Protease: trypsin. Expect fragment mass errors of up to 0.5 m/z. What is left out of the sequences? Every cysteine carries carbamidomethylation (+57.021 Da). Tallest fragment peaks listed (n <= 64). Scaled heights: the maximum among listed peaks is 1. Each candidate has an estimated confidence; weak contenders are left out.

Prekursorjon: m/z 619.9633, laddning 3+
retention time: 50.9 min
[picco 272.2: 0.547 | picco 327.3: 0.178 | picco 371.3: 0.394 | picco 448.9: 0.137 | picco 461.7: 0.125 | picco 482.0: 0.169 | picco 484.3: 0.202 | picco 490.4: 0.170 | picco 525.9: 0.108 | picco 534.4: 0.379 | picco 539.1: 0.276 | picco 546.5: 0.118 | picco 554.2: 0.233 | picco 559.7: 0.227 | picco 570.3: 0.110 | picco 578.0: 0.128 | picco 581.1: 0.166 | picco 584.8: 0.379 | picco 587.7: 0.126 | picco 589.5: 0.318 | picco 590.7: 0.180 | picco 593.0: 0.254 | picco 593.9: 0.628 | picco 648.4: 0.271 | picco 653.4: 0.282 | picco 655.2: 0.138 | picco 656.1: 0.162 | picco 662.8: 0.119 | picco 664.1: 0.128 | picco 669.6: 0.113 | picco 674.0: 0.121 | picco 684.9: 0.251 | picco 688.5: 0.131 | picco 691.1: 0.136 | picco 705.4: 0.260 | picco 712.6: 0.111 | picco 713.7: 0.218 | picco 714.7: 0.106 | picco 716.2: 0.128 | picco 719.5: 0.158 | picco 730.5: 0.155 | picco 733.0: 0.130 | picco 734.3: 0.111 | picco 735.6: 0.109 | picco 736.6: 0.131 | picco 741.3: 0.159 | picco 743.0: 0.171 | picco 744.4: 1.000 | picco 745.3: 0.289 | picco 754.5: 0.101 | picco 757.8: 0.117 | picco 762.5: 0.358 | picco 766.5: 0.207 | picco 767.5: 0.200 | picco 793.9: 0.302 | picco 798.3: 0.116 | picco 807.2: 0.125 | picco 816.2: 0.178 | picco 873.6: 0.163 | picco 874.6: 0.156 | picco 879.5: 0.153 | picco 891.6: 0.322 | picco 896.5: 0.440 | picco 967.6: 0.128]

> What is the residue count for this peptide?
The peptide is 16 residues long.

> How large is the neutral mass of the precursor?
The m/z less the proton mass (1.00728), all multiplied by 3, is 1856.868 Da.

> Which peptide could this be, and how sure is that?
INVYYNEAT[Formyl]GGNYVPR
Certainty: 90%

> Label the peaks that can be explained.
744.4 is b13^2+ or y7-H2O, 272.2 is y2, 896.5 is b7, 371.3 is y3, 534.4 is y4, 762.5 is y7, 891.6 is y8, 793.9 is b14^2+, 653.4 is b5, 648.4 is y5, 705.4 is y6, 684.9 is y12^2+, 766.5 is y13^2+, 484.3 is b8^2+, 816.2 is y14^2+, 327.3 is b3, 490.4 is b4, 482.0 is y9^2+, 879.5 is b7-NH3, 688.5 is y6-NH3, 967.6 is b8, 662.8 is b12^2+, 546.5 is y10^2+

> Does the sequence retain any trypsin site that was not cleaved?
Count: 0.

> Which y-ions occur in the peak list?
y2, y3, y4, y5, y6, y7, y8, y9, y10, y12, y13 and y14.

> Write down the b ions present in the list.
b3, b4, b5, b7, b8, b12 and b14.

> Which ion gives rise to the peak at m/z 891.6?
Identity of m/z 891.6: y8 - the last 8 residues (TGGNYVPR), charge 1+.